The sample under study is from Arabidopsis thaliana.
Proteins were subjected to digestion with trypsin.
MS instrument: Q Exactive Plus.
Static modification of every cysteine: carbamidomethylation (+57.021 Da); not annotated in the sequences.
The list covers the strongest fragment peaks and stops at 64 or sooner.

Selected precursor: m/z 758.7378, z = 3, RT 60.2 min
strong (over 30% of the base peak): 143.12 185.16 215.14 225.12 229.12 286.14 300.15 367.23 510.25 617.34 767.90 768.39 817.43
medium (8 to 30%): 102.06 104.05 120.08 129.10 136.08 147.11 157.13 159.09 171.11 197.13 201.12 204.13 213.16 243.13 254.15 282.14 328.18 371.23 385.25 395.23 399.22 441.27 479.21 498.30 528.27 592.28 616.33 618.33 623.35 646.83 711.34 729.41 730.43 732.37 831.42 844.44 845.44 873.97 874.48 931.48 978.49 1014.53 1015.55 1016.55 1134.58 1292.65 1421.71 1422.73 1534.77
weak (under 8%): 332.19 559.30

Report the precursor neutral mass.
2273.192 Da = 3 × (m/z − 1.00728).

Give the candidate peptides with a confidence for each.
ELGIDIVIEGTGVFVDREGAGK 99%

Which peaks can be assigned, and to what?
- 102.06: a1
- 120.08: imm. F
- 129.10: y1-H2O
- 143.12: int LG-CO
- 147.11: y1
- 171.11: int LG
- 185.16: int IV-CO
- 201.12: int ID-CO
- 204.13: y2
- 213.16: int IV
- 215.14: a2
- 225.12: b2-H2O
- 229.12: int ID
- 243.13: b2
- 282.14: b3-H2O
- 286.14: int GID
- 300.15: b3
- 328.18: int DIV
- 332.19: y4
- 395.23: b4-H2O
- 399.22: int LGID
- 441.27: int IDIV
- 510.25: b5-H2O
- 528.27: b5
- 617.34: y6
- 618.33: y12++
- 623.35: b6-H2O
- 646.83: y13++
- 711.34: y14++
- 732.37: y7
- 767.90: y15++
- 817.43: y16++
- 831.42: y8
- 873.97: y17++
- 931.48: y18++
- 978.49: y9
- 1016.55: y20++
- 1134.58: y11
- 1292.65: y13
- 1421.71: y14
- 1534.77: y15